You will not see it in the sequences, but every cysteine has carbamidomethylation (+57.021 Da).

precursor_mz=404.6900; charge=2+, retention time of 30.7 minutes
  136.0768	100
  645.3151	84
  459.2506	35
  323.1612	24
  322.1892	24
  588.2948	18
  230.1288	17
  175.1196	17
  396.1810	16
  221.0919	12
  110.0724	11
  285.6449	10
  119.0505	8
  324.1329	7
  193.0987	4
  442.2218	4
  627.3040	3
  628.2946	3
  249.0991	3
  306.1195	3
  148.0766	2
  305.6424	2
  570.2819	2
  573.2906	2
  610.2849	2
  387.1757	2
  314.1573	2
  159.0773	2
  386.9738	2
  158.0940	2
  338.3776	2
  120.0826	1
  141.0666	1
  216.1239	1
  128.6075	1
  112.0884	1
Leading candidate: YGEHFR
ID confidence: good
Modifications: none
Elemental formula: C37H49N11O10
Calculated monoisotopic mass: 807.3664 Da
Precursor mass error: -1.2 ppm
Explained intensity: 89%
Cleavages seen: 5 of 5
From protein: Protein FAM209A (FAM209A, Q5JX71)
Taxon: Homo sapiens
Neutral mass: 807.365 Da
Fragment annotation: y1+ at 175.1196 | y2+ at 322.1892 | y3+ at 459.2506 | y4+ at 588.2948 | y5+ at 645.3151 | y5++ at 323.1612 | b2+ at 221.0919 | y1-NH3+ at 158.0940 | y3-NH3+ at 442.2218 | y4-H2O+ at 570.2819 | y4-H2O++ at 285.6449 | y5-H2O+ at 627.3040 | y5-NH3+ at 628.2946 | y5-H2O++ at 314.1573 | a2+ at 193.0987 | parent-NH3++ at 396.1810 | internal GEH-H2O at 306.1195 | internal GEH at 324.1329 | immonium H at 110.0724 | immonium R-NH3 at 112.0884 | immonium F at 120.0826 | immonium Y at 136.0768

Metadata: Sample from Homo sapiens. Which fragmentation method? HCD.